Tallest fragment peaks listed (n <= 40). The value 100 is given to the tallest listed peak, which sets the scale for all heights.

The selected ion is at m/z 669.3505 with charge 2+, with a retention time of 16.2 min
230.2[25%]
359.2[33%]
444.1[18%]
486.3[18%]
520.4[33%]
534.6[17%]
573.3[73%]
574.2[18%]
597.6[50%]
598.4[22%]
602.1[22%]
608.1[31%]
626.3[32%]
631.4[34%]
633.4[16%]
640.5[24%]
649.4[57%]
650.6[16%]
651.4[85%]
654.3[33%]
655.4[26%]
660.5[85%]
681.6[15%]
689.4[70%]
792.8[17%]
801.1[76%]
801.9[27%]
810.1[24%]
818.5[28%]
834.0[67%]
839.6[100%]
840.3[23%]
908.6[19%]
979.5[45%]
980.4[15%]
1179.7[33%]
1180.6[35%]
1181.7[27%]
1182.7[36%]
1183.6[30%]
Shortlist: {"(+229.16)-EAGSDESGK(+229.16)": "99%"}
Modifications: a TMT 6/10/11-plex tag on the N-terminus and a TMT 6/10/11-plex tag on K9
Chemical formula: C49[13C]8H94N12[15N]2O22
Theoretical neutral mass: 1336.6876 Da
Error: -0.9 ppm
Share of listed intensity explained: 28%
Bond coverage: 4 of 8
Source protein: Rab11 family-interacting protein 1 (Rab11fip1, E9Q8L9)
Interpreted peaks:
b1	359.2
y3	520.4
y4	649.4
y4 iso1	650.6
precursor-H2O++	660.5
b5	689.4
b6	818.5
y7	908.6
y8	979.5
y8 iso1	980.4

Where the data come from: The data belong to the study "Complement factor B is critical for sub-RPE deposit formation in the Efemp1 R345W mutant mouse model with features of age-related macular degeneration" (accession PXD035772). The analysed material came from Mus musculus. Whole eyes minus lens; reduction, alkylation, ethanol-chloroform precipitation, trypsin digestion, TMT11 labelling, pooled, high-pH reversed-phase fractionation into 12 fractions, SPS-MS3 on Orbitrap Fusion Lumos. The peptides result from digestion with trypsin. The mass spectrometer used was Orbitrap Fusion Lumos, with CID as the fragmentation method. The fragment scans are low resolution (about ±0.5 m/z).